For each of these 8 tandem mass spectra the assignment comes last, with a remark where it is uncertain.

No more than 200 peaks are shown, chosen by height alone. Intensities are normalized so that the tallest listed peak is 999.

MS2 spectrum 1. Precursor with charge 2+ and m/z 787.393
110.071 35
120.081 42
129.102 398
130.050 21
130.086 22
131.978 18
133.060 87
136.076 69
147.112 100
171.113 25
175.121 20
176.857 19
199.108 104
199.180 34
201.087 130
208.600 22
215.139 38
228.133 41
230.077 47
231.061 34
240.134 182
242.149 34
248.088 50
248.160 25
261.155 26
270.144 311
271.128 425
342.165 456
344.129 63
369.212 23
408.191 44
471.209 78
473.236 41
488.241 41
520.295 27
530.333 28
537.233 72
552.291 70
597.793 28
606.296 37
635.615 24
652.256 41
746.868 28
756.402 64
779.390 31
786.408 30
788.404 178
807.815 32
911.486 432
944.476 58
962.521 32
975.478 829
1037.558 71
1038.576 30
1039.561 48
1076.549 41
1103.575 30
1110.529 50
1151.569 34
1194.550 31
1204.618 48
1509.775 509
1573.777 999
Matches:
1. [Formyl]-LEAEKPIIDEM[Oxidation]NK [0.90]
Marked peaks:
129.102 y1-H2O
130.086 y1-NH3
147.112 y1
261.155 y2
271.128 b2
342.165 b3
408.191 y3
471.209 b4
473.236 y4-CH4SO
488.241 y8^2
520.295 y9-CH4SO^2
537.233 y4
552.291 y9^2
652.256 y5
911.486 y8-CH4SO
975.478 y8
1037.558 b9
1103.575 y9
1573.777 precursor

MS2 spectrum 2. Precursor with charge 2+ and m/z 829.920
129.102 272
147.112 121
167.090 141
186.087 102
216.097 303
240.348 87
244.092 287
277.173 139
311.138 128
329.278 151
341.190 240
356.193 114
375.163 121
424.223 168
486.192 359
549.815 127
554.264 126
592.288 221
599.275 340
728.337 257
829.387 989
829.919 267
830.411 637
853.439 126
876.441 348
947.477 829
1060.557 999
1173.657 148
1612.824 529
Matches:
1. D[Carbamidomethyl]ANQILAGNITENTK [0.45]
2. [Carbamidomethyl]-DANQILAGNITENTK [0.25]
Localization is not certain.
Marked peaks, taking the likeliest candidate:
129.102 y1-H2O
147.112 y1
186.087 AN internal
216.097 a2
244.092 b2
356.193 NQI internal
486.192 b4
592.288 y5
599.275 b5
829.919 precursor^2
876.441 y8
947.477 y9
1060.557 y10

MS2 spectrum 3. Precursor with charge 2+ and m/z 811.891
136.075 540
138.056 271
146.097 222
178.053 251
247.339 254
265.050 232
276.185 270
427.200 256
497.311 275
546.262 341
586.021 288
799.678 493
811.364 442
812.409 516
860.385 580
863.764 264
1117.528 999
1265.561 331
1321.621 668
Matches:
1. STIGFGSLE[Carbamidomethyl]QGANER [0.35]
2. STIGFGSLEQGANE[Carbamidomethyl]R [0.05]
Localization is not certain.
Marked peaks, taking the likeliest candidate:
546.262 y5
860.385 y7
1117.528 y10
1321.621 y12

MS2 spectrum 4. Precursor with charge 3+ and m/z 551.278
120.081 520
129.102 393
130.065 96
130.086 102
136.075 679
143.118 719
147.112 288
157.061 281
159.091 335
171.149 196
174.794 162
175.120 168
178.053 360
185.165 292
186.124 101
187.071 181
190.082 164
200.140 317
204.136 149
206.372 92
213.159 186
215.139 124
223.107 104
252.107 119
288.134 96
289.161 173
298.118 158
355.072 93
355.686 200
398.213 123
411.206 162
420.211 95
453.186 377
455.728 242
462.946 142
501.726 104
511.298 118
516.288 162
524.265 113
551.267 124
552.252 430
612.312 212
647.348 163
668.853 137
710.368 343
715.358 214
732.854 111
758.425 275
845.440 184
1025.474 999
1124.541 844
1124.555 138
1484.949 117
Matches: no reliable match

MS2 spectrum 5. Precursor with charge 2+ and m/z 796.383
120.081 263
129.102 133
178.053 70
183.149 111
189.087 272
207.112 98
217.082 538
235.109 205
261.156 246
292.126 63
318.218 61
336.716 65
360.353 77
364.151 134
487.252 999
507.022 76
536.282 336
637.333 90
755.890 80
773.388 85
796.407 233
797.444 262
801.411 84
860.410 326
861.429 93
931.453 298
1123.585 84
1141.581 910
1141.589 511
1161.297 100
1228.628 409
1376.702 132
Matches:
1. SEFSPLASNATPE[Carbamidomethyl]GK [0.45]
Marked peaks:
120.081 Imm-F
129.102 y1-H2O
189.087 a2
207.112 FS-CO internal
217.082 b2
235.109 FS internal
364.151 b3
487.252 y4
773.388 y7
860.410 y8
931.453 y9
1123.585 y11-H2O
1141.581 y11
1228.628 y12

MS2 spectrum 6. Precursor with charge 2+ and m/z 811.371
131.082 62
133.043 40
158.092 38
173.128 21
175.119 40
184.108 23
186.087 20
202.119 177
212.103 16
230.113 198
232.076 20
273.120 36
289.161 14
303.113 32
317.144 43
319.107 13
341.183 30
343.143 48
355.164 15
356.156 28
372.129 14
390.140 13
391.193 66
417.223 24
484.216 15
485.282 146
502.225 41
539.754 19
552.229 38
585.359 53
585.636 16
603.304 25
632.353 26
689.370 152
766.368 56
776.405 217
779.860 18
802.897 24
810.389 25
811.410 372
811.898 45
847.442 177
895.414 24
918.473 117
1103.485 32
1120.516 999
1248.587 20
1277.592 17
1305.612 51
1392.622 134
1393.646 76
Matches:
1. [Carbamidomethyl]-TASGQPGAEYWQNR [0.65]
Marked peaks:
131.082 a1
158.092 y1-NH3
175.119 y1
186.087 GQ internal
202.119 a2
212.103 b2-H2O
230.113 b2
273.120 SGQ internal
289.161 y2
317.144 b3
355.164 PGAE internal
356.156 b4-H2O
417.223 y3
484.216 b5-H2O
502.225 b5
603.304 y4
766.368 y5
895.414 y6
1103.485 y9-NH3
1120.516 y9
1248.587 y10
1305.612 y11
1392.622 y12

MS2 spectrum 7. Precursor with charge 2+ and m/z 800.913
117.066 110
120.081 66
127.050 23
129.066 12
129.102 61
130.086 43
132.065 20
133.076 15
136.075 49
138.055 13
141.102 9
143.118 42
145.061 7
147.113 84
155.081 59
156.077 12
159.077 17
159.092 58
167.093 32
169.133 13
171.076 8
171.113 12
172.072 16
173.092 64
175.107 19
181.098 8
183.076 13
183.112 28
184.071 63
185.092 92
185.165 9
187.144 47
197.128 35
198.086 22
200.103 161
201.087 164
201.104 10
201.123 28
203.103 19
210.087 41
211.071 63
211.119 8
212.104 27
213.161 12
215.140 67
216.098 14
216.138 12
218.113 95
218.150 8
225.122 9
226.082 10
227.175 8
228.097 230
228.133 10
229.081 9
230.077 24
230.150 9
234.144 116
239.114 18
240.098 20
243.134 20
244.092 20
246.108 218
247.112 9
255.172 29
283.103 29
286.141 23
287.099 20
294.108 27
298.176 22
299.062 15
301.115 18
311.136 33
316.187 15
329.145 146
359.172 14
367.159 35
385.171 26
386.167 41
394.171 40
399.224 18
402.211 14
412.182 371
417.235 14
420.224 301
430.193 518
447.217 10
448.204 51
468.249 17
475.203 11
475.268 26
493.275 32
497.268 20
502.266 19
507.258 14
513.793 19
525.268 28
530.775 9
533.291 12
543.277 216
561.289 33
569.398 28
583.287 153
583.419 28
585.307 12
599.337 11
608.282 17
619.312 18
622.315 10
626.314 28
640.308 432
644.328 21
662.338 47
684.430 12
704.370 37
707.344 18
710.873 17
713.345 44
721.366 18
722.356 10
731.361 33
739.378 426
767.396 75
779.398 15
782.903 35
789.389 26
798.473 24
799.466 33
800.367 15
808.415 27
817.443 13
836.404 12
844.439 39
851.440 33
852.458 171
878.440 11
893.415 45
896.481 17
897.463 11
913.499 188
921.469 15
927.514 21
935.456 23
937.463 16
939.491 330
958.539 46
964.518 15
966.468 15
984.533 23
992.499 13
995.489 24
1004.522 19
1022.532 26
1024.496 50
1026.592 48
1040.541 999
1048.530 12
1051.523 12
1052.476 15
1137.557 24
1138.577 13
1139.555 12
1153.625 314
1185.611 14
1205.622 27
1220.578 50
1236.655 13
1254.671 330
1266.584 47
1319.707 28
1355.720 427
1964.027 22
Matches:
1. [Carbamidomethyl]-STTTITSIVGYWSK [0.70]
Marked peaks:
117.066 a1
129.102 y1-H2O
130.086 y1-NH3
136.075 Imm-Y
145.061 b1
147.113 y1
159.092 Imm-W
175.107 TT-CO internal
183.112 SI-H2O internal
185.092 TT-H2O internal
185.165 IV-CO internal
187.144 TI-CO internal
197.128 TI-H2O internal
201.123 SI internal
203.103 TT internal
213.161 IV internal
215.140 TI internal
218.113 a2
228.097 b2-H2O
234.144 y2
246.108 b2
247.112 b2 isotope
298.176 TTI-H2O internal
316.187 TTI internal
329.145 b3-H2O
402.211 y3-H2O
417.235 TTTI internal
420.224 y3
430.193 b4-H2O
448.204 b4
533.291 a5
543.277 b5-H2O
561.289 b5
583.287 y4
640.308 y5
644.328 b6-H2O
662.338 b6
721.366 y6-H2O
722.356 y6-NH3
731.361 b7-H2O
739.378 y6
844.439 b8-H2O
852.458 y7
939.491 y8
1022.532 y9-H2O
1040.541 y9
1153.625 y10
1236.655 y11-H2O
1254.671 y11
1355.720 y12

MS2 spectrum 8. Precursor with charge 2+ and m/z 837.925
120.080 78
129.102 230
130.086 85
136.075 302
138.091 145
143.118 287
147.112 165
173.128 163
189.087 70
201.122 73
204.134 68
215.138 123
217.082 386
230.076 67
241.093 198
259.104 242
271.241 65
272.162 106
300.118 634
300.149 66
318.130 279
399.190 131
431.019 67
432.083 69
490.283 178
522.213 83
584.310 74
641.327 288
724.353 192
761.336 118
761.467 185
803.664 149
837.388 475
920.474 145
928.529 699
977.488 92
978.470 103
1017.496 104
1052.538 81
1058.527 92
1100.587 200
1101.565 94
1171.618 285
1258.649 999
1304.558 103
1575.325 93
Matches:
1. SETVSAD[Carbamidomethyl]PEIVELTK [0.75]
Marked peaks:
129.102 y1-H2O
130.086 y1-NH3
147.112 y1
173.128 TV-CO internal
189.087 a2
201.122 TV internal
215.138 LT internal
217.082 b2
300.118 b3-H2O
318.130 b3
399.190 b4-H2O
490.283 y4
928.529 y8
1100.587 y9
1171.618 y10
1258.649 y11

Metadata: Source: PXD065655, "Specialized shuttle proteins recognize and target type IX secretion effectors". The biological material was derived from Flavobacterium johnsoniae. Digestion: trypsin. Data were collected on Q Exactive Plus. Multiply charged fragments may be listed at their singly charged m/z, since the data were charge-deconvoluted.